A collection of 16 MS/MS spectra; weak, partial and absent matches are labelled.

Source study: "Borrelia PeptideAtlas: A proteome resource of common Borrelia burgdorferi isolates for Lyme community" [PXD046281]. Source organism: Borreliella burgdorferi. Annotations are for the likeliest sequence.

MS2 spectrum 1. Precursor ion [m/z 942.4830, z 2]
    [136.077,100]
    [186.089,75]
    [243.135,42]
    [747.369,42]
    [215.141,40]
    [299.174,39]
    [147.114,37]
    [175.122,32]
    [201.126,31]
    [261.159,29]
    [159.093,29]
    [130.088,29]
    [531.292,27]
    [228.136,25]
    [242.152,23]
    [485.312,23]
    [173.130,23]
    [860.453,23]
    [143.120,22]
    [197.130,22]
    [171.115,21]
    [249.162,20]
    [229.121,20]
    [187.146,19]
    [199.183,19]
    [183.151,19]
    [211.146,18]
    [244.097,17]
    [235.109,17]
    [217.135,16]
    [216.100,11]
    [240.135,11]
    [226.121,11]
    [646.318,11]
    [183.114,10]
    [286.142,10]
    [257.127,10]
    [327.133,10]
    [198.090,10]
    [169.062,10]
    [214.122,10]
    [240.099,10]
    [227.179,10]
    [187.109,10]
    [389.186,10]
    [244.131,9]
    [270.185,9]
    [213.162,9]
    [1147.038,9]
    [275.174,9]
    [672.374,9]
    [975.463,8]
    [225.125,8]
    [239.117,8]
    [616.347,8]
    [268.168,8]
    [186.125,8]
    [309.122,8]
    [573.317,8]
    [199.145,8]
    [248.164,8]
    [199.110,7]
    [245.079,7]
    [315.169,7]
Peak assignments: nothing assigned
Assignment: unidentified
Measured neutral mass: 1882.951 Da

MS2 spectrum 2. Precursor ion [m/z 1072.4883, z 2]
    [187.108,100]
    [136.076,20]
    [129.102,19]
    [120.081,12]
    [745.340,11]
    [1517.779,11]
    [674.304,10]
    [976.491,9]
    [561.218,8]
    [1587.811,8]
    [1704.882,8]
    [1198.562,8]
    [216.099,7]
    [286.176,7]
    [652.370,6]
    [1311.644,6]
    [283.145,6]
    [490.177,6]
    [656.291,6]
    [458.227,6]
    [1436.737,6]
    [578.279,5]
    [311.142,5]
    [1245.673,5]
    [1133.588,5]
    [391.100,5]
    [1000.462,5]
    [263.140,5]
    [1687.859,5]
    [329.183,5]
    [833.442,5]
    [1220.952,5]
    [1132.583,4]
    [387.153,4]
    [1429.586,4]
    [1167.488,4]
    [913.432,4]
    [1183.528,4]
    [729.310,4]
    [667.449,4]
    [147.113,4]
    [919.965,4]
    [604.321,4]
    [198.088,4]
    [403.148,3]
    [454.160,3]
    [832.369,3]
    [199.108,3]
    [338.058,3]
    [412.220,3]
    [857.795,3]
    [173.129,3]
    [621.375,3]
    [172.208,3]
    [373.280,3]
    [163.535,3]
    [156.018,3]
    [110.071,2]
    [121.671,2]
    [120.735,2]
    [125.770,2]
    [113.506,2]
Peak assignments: nothing assigned
Assignment: unknown
Measured neutral mass: 2142.962 Da

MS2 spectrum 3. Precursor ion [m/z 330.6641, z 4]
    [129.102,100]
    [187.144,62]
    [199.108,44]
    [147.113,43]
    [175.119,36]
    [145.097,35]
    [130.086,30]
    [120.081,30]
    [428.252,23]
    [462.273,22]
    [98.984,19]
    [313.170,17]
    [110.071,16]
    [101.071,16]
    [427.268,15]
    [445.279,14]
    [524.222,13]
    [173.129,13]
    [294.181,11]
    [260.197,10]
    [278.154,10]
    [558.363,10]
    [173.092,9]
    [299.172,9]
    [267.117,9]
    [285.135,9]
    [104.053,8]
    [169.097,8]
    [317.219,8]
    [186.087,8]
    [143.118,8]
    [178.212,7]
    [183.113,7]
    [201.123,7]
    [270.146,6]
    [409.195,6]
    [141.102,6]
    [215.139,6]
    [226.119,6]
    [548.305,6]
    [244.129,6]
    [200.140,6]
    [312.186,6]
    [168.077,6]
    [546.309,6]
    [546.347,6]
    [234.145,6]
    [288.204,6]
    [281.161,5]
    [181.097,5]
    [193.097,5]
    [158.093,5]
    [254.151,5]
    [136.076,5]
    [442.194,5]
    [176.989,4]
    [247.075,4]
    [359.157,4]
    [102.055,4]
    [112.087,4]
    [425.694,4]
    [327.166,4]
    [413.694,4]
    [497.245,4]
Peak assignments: nothing assigned
Assignment: unidentified
Measured neutral mass: 1318.627 Da

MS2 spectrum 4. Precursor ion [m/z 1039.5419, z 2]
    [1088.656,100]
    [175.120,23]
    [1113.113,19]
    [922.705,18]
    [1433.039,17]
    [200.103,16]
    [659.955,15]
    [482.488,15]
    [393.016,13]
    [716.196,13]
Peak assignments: nothing assigned
Assignment: none found
Measured neutral mass: 2077.069 Da

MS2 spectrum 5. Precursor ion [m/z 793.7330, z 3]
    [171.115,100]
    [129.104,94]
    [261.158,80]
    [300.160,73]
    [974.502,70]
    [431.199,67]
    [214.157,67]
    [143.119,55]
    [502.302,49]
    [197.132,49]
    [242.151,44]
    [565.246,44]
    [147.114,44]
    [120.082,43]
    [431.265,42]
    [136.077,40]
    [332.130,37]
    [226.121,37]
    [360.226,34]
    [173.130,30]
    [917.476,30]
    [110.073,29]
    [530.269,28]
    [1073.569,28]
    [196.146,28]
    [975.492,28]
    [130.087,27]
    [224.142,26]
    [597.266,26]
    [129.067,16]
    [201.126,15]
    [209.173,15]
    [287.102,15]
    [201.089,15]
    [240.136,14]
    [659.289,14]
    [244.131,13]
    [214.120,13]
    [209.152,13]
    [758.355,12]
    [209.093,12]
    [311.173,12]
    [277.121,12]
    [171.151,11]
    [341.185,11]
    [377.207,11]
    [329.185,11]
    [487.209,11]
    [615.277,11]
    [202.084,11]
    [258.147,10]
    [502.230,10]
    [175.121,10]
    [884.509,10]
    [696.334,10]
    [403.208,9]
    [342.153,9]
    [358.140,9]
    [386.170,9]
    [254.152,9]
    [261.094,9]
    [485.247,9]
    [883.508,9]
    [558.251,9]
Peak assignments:
147.114 → y1
261.158 → y2
360.226 → y3
431.265 → y4
502.302 → y5
917.476 → y10
974.502 → y11
1073.569 → y12
171.115 → b2
300.160 → b3
431.199 → b4
530.269 → b5
129.104 → y1-H2O
130.087 → y1-NH3
244.131 → y2-NH3
143.119 → a2
403.208 → a4
173.130 → TV-CO internal
201.089 → AE internal
201.126 → TV internal
214.120 → VN internal
240.136 → VAS-H2O internal
242.151 → VAA internal
258.147 → VAS internal
261.094 → EM internal
287.102 → GGGD internal
329.185 → SVAA internal
332.130 → AEM internal
975.492 → y11 M+1
Assignment: VAEMVASC[+57.0215]SGLTVVGGGDSVAAVNK as its M+1 isotope
Certainty: 99%
Explained intensity: 62%
Measured neutral mass: 2378.177 Da (M+1 peak)

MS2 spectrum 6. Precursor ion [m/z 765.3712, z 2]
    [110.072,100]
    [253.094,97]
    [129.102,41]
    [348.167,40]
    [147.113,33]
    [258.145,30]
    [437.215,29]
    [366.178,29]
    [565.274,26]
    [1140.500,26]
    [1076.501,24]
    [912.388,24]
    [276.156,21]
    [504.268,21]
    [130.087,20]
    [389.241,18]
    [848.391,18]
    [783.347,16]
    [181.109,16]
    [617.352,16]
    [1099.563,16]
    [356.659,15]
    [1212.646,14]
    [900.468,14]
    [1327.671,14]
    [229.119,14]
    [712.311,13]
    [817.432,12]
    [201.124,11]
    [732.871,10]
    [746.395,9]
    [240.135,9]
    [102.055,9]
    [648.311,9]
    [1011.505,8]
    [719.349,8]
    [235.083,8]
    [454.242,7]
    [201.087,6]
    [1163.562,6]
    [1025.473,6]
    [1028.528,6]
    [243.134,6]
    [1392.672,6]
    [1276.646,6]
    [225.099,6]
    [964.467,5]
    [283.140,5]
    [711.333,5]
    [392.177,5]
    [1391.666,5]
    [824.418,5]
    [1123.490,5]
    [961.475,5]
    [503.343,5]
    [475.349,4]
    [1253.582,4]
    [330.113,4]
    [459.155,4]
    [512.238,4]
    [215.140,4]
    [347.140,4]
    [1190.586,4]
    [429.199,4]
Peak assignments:
147.113 → y1
276.156 → y2
389.241 → y3
504.268 → y4
617.352 → y5
746.395 → y6
817.432 → y7
964.467 → y8
1163.562 → y10
1276.646 → y11
1391.666 → y12
253.094 → b2
366.178 → b3
437.215 → b4
565.274 → b5
712.311 → b6
356.659 → b6^2+
783.347 → b7
392.177 → b7^2+
912.388 → b8
1025.473 → b9
1140.500 → b10
1253.582 → b11
129.102 → y1-H2O
130.087 → y1-NH3
258.145 → y2-H2O
900.468 → y8-CH4SO
1028.528 → y9-CH4SO
1099.563 → y10-CH4SO
1212.646 → y11-CH4SO
1327.671 → y12-CH4SO
235.083 → b2-H2O
348.167 → b3-H2O
648.311 → b6-CH4SO
719.349 → b7-CH4SO
848.391 → b8-CH4SO
961.475 → b9-CH4SO
1076.501 → b10-CH4SO
225.099 → a2
732.871 → p-CH4SO^2+
201.087 → AE internal
201.124 → DL-CO internal
215.140 → EI-CO internal
229.119 → DL internal
243.134 → EI internal
347.140 → AQM[+15.9949] internal
429.199 → AEID internal
102.055 → Imm-E
110.072 → Imm-H
1392.672 → y12 M+1
Assignment: HDLAQM[+15.9949]AEIDLEK as its M+1 isotope
Certainty: 99%
Explained intensity: 91%
Measured neutral mass: 1528.728 Da (M+1 peak)

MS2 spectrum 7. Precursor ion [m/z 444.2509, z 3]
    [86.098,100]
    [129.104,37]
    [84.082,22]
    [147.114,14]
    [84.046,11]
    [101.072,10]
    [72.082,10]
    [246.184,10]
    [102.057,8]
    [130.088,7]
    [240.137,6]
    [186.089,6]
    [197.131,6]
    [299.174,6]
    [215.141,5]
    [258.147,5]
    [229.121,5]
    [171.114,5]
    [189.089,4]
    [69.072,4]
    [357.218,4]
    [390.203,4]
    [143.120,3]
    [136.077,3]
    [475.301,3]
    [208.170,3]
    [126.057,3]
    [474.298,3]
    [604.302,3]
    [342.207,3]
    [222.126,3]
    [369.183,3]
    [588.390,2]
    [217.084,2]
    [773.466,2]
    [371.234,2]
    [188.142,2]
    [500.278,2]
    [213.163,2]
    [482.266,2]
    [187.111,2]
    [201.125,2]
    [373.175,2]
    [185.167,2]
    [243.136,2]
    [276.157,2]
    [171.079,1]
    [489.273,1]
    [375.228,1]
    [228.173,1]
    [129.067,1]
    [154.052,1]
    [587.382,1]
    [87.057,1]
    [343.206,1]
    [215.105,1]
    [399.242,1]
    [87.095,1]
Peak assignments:
147.114 → y1
375.228 → y3
489.273 → y4
258.147 → b2
371.234 → b3
357.218 → b6^2+
129.104 → y1-H2O
130.088 → y1-NH3
240.137 → b2-H2O
343.206 → LTQ internal
84.046 → Imm-E-H2O
84.082 → Imm-K-NH3
86.098 → Imm-L/I
87.057 → Imm-N
101.072 → Imm-Q
102.057 → Imm-E
Assignment: KELTQLQNN[+0.9840]LK as its M+1 isotope
Certainty: 55%
Could also be: KELTQLQ[+0.9840]NN[+0.9840]LK (20%); KELTQLQN[+0.9840]NLK as its M+1 isotope (10%); KELTQ[+0.9840]LQNN[+0.9840]LK (5%)
Measured neutral mass: 1329.731 Da (M+1 peak)

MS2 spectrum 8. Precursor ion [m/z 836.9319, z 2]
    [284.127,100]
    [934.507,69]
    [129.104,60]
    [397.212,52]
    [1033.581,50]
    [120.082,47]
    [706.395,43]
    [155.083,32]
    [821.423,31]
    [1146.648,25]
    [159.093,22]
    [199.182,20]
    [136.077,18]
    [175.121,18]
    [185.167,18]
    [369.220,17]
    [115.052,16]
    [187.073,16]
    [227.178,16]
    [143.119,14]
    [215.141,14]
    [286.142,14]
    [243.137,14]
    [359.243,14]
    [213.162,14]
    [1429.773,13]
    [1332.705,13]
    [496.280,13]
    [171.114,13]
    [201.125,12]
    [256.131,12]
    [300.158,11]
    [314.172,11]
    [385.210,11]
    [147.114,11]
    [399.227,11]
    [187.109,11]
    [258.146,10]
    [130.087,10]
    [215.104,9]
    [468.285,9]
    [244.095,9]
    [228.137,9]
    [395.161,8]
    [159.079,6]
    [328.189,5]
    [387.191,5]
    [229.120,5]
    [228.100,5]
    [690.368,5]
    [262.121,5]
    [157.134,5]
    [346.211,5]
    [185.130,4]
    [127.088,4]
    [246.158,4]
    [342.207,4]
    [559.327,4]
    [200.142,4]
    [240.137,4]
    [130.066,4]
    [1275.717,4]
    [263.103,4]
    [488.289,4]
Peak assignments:
175.121 → y1
246.158 → y2
359.243 → y3
488.289 → y4
559.327 → y5
706.395 → y6
821.423 → y7
934.507 → y8
1033.581 → y9
1146.648 → y10
1275.717 → y11
1332.705 → y12
1429.773 → y13
215.104 → a2
284.127 → EPG internal
300.158 → GEL internal
314.172 → AEL internal
328.189 → VLD internal
342.207 → ELV internal
385.210 → AELA internal
397.212 → PGEL internal
399.227 → GELV internal
496.280 → PGELV internal
120.082 → Imm-F
Assignment: [+42.0106]-AEPGELVLDFAELAR as its M+1 isotope
Certainty: 99%
Explained intensity: 54%
Measured neutral mass: 1671.849 Da (M+1 peak)

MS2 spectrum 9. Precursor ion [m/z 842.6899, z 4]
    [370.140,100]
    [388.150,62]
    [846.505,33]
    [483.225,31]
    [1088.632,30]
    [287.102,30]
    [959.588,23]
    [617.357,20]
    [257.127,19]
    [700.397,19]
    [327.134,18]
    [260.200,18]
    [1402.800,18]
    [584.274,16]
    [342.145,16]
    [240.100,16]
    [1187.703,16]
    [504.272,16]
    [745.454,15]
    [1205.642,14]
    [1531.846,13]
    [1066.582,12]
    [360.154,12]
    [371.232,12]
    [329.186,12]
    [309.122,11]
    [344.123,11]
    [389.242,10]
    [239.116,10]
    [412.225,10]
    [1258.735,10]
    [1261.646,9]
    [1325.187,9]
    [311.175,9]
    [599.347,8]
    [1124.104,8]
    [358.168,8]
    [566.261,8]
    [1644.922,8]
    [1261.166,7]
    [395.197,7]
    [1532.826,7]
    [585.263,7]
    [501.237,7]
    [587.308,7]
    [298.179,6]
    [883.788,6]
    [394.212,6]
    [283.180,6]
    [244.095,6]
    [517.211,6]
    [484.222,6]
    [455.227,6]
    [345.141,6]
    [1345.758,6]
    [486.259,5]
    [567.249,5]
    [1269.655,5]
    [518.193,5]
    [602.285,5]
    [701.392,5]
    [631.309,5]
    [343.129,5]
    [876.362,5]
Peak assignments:
260.200 → y2
389.242 → y3
504.272 → y4
617.357 → y5
745.454 → y6
846.505 → y7
959.588 → y8
1088.632 → y9
1187.703 → y10
1258.735 → y11
1345.758 → y12
1402.800 → y13
1531.846 → y14
1644.922 → y15
1066.582 → y20^2+
1124.104 → y21^2+
1205.642 → y22^2+
1269.655 → y23^2+
602.285 → b5
371.232 → y3-H2O
486.259 → y4-H2O
599.347 → y5-H2O
1261.166 → y23-NH3^2+
1325.187 → y24-NH3^2+
483.225 → b4-H2O
584.274 → b5-H2O
257.127 → QQ internal
311.175 → TVQ-H2O internal
329.186 → TVQ internal
345.141 → EGSA internal
358.168 → LDE internal
360.154 → SNGT internal
484.222 → b4-H2O M+1
1532.826 → y14 M+1
Assignment: [+42.0106]-EN[+0.9840]TITVQQYDSNGTKLEGSAVEITKLDEIK as its M+1 isotope
Certainty: 90%
Explained intensity: 52%
Measured neutral mass: 3366.730 Da (M+1 peak)

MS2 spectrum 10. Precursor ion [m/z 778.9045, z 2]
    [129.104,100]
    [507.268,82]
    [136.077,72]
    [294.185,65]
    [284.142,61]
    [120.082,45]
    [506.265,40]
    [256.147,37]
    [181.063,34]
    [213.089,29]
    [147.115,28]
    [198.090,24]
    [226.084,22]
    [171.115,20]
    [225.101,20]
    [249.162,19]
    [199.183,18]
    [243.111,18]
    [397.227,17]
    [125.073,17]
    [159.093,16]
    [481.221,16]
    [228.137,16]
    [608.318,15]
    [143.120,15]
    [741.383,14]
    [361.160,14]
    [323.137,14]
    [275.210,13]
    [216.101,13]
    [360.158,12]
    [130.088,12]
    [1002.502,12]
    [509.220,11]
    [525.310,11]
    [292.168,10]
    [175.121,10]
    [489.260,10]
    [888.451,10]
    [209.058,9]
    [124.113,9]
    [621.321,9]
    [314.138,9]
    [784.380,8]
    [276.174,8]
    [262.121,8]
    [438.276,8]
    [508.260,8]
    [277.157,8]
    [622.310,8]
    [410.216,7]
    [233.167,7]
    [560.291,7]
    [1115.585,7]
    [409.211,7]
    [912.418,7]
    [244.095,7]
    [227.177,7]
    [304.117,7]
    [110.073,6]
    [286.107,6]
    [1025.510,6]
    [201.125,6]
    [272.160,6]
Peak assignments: nothing assigned
Assignment: not identified
Measured neutral mass: 1555.794 Da

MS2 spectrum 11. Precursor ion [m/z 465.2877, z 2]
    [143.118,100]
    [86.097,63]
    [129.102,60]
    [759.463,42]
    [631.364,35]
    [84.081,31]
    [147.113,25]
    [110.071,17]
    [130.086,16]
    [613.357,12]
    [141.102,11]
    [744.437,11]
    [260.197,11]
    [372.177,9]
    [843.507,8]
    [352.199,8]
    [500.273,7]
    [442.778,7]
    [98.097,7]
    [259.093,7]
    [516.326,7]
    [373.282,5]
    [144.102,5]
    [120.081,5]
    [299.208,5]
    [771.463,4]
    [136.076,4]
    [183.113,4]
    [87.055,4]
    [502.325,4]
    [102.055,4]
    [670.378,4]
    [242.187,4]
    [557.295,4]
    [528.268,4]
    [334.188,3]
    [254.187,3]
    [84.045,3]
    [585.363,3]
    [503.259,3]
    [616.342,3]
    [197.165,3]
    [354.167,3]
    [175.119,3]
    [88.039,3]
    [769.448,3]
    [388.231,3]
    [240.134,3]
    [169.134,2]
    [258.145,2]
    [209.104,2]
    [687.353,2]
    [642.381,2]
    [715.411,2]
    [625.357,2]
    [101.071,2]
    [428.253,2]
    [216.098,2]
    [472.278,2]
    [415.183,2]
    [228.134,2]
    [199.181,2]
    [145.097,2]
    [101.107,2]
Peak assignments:
147.113 → y1
260.197 → y2
373.282 → y3
502.325 → y4
631.364 → y5
759.463 → y6
299.208 → b2
428.253 → b3
557.295 → b4
670.378 → b5
129.102 → y1-H2O
130.086 → y1-NH3
242.187 → y2-H2O
613.357 → y5-H2O
143.118 → a1
642.381 → a5
240.134 → KE-H2O internal
258.145 → KE internal
259.093 → EE internal
354.167 → EEL-H2O internal
372.177 → EEL internal
500.273 → KEEL internal
84.045 → Imm-E-H2O
84.081 → Imm-K-NH3
86.097 → Imm-L/I
101.107 → Imm-K
102.055 → Imm-E
Assignment: [+42.0106]-KKEELIK
Certainty: 99%
Explained intensity: 74%
Measured neutral mass: 928.561 Da

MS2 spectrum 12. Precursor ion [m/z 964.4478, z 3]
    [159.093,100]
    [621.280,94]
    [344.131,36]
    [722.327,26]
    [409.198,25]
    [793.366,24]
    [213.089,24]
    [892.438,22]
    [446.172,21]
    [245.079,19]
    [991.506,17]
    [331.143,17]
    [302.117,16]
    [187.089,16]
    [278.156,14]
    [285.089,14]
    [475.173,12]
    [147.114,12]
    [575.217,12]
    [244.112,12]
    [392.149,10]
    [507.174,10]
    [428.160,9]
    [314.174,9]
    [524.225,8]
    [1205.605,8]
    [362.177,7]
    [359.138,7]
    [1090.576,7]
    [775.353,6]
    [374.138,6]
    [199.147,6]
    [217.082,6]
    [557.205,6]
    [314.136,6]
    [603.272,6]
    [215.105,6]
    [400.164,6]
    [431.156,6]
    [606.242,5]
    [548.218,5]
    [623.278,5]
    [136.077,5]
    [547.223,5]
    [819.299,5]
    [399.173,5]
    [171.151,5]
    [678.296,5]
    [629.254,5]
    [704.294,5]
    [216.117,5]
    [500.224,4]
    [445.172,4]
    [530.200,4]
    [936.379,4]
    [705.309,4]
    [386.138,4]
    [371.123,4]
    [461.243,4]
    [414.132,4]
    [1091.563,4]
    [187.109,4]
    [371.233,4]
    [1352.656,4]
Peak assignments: nothing assigned
Assignment: no confident match
Measured neutral mass: 2890.322 Da

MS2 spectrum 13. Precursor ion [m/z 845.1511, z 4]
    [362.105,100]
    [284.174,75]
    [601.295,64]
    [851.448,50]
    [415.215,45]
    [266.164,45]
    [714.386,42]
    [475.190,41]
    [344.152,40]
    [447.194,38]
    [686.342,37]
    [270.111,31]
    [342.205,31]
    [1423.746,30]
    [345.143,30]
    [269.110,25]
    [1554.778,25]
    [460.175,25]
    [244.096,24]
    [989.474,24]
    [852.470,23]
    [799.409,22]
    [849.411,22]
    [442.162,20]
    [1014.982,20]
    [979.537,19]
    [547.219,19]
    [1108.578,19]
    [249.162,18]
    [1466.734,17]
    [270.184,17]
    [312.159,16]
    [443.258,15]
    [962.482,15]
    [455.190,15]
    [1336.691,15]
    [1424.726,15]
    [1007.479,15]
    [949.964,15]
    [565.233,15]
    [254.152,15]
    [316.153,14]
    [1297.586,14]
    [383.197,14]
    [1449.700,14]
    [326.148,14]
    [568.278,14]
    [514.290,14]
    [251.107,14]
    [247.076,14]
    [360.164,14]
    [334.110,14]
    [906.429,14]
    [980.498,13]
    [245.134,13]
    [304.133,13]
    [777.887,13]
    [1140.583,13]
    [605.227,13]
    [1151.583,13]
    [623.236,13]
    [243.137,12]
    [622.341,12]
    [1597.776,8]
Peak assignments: nothing assigned
Assignment: no reliable match
Measured neutral mass: 3376.575 Da

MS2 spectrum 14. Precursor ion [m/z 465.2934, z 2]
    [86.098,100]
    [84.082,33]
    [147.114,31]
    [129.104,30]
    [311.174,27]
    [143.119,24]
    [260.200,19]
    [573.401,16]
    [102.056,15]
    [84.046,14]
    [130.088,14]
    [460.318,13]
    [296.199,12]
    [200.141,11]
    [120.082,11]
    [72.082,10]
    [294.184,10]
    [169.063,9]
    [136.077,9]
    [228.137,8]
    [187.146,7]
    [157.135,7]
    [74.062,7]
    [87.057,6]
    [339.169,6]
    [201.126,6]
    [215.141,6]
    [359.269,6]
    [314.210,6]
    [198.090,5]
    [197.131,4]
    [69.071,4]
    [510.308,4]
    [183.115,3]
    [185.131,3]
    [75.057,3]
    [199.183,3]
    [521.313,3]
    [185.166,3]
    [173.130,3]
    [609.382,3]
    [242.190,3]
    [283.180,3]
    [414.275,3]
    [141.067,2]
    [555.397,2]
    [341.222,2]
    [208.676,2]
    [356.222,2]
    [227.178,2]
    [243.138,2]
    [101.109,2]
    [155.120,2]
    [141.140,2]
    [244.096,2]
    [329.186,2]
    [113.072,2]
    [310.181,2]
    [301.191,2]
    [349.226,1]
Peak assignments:
147.114 → y1
260.200 → y2
359.269 → y3
460.318 → y4
573.401 → y5
228.137 → b2
129.104 → y1-H2O
130.088 → y1-NH3
242.190 → y2-H2O
555.397 → y5-H2O
339.169 → b3-H2O
143.119 → a1
200.141 → a2
329.186 → a3
173.130 → TV-CO internal
183.115 → TV-H2O internal
187.146 → LT-CO internal
197.131 → LT-H2O internal
201.126 → TV internal
215.141 → LT internal
243.138 → EL internal
296.199 → LTV-H2O internal
314.210 → LTV internal
72.082 → Imm-V
74.062 → Imm-T
84.046 → Imm-E-H2O
84.082 → Imm-K-NH3
86.098 → Imm-L/I
101.109 → Imm-K
102.056 → Imm-E
Assignment: [+42.0106]-KGELTVIK
Certainty: 99%
Explained intensity: 75%
Measured neutral mass: 928.572 Da

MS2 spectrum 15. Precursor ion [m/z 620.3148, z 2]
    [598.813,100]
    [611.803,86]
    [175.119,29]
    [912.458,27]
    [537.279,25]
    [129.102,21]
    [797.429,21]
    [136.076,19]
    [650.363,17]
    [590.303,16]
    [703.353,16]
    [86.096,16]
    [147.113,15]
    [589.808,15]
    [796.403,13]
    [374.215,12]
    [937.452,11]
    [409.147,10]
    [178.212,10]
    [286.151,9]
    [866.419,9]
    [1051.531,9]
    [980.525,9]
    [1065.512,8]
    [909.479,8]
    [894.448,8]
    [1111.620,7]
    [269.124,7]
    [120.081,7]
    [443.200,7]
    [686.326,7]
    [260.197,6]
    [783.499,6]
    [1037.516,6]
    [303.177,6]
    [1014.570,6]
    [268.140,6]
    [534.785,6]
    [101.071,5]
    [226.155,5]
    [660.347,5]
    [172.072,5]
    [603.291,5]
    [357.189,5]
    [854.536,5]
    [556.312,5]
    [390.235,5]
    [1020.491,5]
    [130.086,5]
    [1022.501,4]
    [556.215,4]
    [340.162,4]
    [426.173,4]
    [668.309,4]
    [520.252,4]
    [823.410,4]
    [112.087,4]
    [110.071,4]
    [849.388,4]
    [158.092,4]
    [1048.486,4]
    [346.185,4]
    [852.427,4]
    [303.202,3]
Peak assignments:
175.119 → y1
303.177 → y2
374.215 → y3
537.279 → y4
650.363 → y5
797.429 → y6
912.458 → y7
534.785 → y8^2+
703.353 → b5
866.419 → b6
937.452 → b7
1065.512 → b8
158.092 → y1-NH3
286.151 → y2-NH3
357.189 → y3-NH3
520.252 → y4-NH3
894.448 → y7-H2O
1051.531 → y8-NH3
686.326 → b5-NH3
849.388 → b6-NH3
1048.486 → b8-NH3
1037.516 → a8
611.803 → p-NH3^2+
86.096 → Imm-L/I
101.071 → Imm-Q
112.087 → Imm-R-NH3
120.081 → Imm-F
136.076 → Imm-Y
Assignment: [+42.0106]-Q[+0.9840]RDFIYAQR
Certainty: 90%
Explained intensity: 52%
Measured neutral mass: 1238.615 Da

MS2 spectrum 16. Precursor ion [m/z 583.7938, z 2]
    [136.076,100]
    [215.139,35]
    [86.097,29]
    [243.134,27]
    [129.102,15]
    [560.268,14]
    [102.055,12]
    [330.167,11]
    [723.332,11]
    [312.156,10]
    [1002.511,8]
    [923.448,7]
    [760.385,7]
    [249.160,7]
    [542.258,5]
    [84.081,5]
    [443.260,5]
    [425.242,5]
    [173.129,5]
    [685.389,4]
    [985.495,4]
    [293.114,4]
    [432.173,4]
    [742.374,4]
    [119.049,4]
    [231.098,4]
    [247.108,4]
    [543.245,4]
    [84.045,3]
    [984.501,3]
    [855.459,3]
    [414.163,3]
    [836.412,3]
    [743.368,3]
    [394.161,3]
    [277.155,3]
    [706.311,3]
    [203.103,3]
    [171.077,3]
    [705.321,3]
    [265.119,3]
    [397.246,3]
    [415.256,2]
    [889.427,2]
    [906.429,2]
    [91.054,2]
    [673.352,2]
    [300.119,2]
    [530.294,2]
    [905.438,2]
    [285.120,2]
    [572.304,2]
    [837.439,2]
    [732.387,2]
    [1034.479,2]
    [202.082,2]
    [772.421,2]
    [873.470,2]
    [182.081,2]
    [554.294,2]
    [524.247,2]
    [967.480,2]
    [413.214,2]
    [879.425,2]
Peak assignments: nothing assigned
Assignment: no confident match
Measured neutral mass: 1165.573 Da